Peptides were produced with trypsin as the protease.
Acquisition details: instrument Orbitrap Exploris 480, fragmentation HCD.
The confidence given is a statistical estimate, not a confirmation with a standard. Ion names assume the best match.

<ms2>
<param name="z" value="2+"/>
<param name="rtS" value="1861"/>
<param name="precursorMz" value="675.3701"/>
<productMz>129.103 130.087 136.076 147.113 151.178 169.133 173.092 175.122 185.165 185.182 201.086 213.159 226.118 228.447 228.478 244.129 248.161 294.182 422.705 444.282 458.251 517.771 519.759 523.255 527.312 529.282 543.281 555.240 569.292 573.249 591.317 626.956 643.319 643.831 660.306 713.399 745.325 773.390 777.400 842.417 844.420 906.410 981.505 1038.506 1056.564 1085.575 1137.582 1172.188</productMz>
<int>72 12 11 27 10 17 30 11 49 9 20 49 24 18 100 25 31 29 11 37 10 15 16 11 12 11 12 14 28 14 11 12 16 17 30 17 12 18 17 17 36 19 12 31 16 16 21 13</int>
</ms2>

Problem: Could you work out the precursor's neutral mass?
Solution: M = (m/z − 1.00728) × 2 = 1348.726 Da.

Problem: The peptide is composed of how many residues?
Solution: 12 residues long.

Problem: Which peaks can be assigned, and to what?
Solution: 147.113 (y(1)), 294.182 (y(2)), 523.255 (y(4)), 660.306 (y(5)), 773.390 (y(6)), 844.420 (y(7)), 981.505 (y(8)), 1038.506 (y(9)), 519.759 (y(9)^2), 1137.582 (y(10)), 569.292 (y(10)^2), 213.159 (b(2)), 1056.564 (b(10)), 129.103 (y(1)-H2O), 130.087 (y(1)-NH3), 185.165 (a(2))

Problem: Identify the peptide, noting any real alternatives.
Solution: IVVGHAIHNDFK, probability 99%